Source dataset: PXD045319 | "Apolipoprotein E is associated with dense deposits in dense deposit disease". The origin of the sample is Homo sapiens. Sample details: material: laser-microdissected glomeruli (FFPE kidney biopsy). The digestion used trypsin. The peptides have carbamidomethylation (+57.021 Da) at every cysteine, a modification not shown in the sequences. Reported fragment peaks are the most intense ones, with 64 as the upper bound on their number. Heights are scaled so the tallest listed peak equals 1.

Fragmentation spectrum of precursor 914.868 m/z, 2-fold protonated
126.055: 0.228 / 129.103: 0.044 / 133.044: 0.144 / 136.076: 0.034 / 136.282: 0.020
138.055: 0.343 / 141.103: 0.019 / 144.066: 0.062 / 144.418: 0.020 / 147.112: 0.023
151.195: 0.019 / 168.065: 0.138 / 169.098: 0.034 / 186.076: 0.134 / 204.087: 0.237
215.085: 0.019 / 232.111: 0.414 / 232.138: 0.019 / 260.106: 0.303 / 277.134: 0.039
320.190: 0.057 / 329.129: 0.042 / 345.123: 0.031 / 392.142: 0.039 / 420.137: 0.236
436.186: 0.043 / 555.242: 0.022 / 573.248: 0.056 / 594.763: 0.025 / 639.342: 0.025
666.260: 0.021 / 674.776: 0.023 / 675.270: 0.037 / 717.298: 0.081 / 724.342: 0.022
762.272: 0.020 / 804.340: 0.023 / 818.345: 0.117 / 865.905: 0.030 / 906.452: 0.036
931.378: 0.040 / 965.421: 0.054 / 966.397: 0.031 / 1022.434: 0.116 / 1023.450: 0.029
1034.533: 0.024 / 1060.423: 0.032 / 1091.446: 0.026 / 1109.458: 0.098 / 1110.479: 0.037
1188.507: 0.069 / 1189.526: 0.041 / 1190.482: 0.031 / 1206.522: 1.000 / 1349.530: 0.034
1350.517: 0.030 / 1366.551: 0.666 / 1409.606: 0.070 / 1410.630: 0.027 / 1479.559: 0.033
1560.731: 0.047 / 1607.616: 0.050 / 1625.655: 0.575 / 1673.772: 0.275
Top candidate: CVCPSGFTGSHCEK and O-linked sugar of composition HexNAc1 (+203.079 Da), position not fixed by the fragments (0.90)
Interpreted peaks: y1-H2O (129.103); a1 (133.044); HexNAc fragment (138.055); HexNAc fragment (144.066); y1 (147.112); HexNAc-2H2O (168.065); HexNAc-H2O (186.076); HexNAc (204.087); a2 (232.111); b2 (260.106); internal CPS (345.123); a3 (392.142); b3 (420.137); y3 (436.186); y10²⁺ (555.242); y4 (573.248); y11-H2O²⁺ (594.763); y12-H2O²⁺ (674.776); y12-NH3²⁺ (675.270); y6 (717.298); y7 (818.345); y8 (965.421); b9 (966.397); y9 (1022.434); y10-H2O (1091.446); y10 (1109.458); y11-H2O (1188.507); b11 (1190.482); y11 (1206.522); y12-NH3 (1349.530); b12 (1350.517); y12 (1366.551); b13 (1479.559); Y0 (1625.655)